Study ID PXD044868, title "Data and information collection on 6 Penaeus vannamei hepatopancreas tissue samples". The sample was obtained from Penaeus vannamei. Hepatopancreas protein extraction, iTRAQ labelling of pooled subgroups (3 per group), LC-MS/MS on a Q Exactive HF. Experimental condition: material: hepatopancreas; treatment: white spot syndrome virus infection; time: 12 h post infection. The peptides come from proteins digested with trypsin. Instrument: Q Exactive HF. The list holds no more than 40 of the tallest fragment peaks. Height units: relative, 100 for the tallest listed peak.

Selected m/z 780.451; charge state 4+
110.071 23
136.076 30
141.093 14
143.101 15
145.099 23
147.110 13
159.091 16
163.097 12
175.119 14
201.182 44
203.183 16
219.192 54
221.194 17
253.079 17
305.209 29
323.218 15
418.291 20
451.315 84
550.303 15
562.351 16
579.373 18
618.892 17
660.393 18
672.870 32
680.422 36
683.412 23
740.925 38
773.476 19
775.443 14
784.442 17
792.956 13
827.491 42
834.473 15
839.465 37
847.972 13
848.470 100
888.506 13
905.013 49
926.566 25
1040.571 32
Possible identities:
* (itraq8)-K(itraq8)LGETVEDSQLVDGIVFTQK(itraq8): 99%
Chemical formula: C118[13C]21H232N33[15N]3O43
Share of listed intensity explained: 52%
Backbone bonds with an ion: 12 of 19
Protein match: T-complex protein 1 subunit delta (C7M84_016261, A0A423SNI6)
Protein positions: 207-226
Species: Penaeus vannamei
Observed mass: 3117.775 Da
Order taken from the database: K1-V6, V12-G14
Identified fragments: {"451.315": "y1", "562.351": "y2-NH3", "579.373": "y2", "618.892": "b6 2+", "680.422": "y3", "683.412": "b7 2+", "740.925": "b8 2+", "775.443": "b9-H2O 2+", "784.442": "b9 2+", "827.491": "y4", "839.465": "b10-H2O 2+", "848.470": "b10 2+", "905.013": "b11 2+", "926.566": "y5", "1040.571": "b14 2+"}